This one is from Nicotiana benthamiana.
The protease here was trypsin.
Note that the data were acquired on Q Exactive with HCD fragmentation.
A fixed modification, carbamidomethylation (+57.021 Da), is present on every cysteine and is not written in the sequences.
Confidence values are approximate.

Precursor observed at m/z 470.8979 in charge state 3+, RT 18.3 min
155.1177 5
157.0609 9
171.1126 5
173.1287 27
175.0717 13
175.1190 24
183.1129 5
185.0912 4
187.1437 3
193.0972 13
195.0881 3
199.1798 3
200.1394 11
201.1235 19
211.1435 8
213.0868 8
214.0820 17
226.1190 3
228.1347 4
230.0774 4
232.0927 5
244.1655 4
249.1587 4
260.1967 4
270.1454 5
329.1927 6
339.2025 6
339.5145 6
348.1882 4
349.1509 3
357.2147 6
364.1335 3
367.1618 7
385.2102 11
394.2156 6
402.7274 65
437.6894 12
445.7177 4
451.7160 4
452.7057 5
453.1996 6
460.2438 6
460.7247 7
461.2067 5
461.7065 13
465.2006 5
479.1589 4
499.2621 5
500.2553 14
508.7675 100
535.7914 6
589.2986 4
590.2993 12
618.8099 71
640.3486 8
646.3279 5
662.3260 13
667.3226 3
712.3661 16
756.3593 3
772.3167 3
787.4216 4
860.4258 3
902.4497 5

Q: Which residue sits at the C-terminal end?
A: The residue is arginine (R).

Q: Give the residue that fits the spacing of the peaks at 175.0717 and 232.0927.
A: A residue mass of 57.0215, that of glycine (G), matches the observed gap of 57.0210.

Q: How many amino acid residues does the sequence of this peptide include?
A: A total of 13 residues.

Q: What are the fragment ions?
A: {"y1 +R": 175.1190, "y6²⁺": 329.1927, "y7²⁺ +F": 402.7274, "y8²⁺ +D": 460.2438, "y9²⁺ +P": 508.7675, "y10²⁺ +Y": 590.2993, "y11²⁺ +G": 618.8099, "y12²⁺ +S": 662.3260, "b2 +SS": 175.0717, "b3 +G": 232.0927, "y6-NH3": 640.3486, "y7-NH3": 787.4216, "y7-NH3²⁺": 394.2156, "y8-NH3": 902.4497, "y9-NH3²⁺": 500.2553, "b2-H2O": 157.0609, "b3-H2O": 214.0820, "int. PD-CO": 185.0912, "int. PD": 213.0868}

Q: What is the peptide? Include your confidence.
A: {"SSGYPDFPRGTAR": "99%"}

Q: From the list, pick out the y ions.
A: y1, y6, y7, y8, y9, y10, y11 and y12.

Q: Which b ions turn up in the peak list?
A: b2 and b3.